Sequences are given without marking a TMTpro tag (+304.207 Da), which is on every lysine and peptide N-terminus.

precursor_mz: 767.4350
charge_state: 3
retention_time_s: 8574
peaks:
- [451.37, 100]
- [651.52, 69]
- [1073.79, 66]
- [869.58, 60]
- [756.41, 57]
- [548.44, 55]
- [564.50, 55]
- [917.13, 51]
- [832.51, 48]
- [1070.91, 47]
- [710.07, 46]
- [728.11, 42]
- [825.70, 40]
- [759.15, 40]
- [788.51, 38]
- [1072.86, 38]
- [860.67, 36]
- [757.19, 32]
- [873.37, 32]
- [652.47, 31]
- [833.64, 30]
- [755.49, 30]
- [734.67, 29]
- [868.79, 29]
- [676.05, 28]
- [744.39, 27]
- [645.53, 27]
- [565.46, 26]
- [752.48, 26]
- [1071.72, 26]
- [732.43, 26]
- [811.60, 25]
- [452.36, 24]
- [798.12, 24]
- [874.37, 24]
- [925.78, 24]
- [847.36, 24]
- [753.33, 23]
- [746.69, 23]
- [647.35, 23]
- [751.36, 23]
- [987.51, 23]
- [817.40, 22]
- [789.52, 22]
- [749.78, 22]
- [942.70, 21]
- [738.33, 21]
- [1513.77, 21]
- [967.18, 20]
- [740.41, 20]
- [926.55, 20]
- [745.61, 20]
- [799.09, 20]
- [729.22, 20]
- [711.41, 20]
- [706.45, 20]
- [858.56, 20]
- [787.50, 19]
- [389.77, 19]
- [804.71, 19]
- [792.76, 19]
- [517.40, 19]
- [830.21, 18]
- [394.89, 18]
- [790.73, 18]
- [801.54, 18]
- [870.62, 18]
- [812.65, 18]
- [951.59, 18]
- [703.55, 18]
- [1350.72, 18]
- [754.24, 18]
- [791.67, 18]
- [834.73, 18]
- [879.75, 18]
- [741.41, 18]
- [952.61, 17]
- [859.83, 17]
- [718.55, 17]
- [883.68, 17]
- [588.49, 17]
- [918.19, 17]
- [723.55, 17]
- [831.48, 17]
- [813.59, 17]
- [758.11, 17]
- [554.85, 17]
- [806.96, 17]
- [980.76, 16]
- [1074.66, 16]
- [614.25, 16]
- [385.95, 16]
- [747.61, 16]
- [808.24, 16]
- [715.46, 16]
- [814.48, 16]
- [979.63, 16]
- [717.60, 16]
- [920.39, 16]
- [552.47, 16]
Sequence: IVWEFEQLYHSLK
Match confidence: 99%
Also possible: nothing close
Mods: only the fixed ones
Chemical formula: C98[13C]14H168N20[15N]4O27
Theoretical neutral mass: 2299.2862 Da
Share of listed intensity explained: 23%
Bond coverage: 10 of 12
Observed mass: 2299.283 Da
Order not fixed by the main ion series: I1-V2, Q7-L8
What each peak is: 451.37 = y1, 651.52 = y3, 564.50 = y2, 832.51 = b4, 825.70 = b10 2+, 788.51 = y4, 652.47 = y3 isotope, 833.64 = b4 isotope, 565.46 = y2 isotope, 452.36 = y1 isotope, 925.78 = b12 2+, 789.52 = y4 isotope, 517.40 = b2, 951.59 = y5, 703.55 = b3, 554.85 = b6 2+, 979.63 = b5

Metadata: The sample under study is from Homo sapiens. HEK293T cells were subjected to Torin1 treatment or withdrawal of single amino acids, and newly synthesized proteins were labelled with azidohomoalanine, enriched on streptavidin and quantified by TMTpro 16plex. Sample details: strain: HEK293T; material: cultured cells; extract: AHA-labelled newly synthesized proteins, streptavidin enrichment. Peptides were produced with trypsin as the protease. Instrument used: Orbitrap Fusion Lumos. Fragmentation used: CID. Fragment tolerance: 0.5 m/z.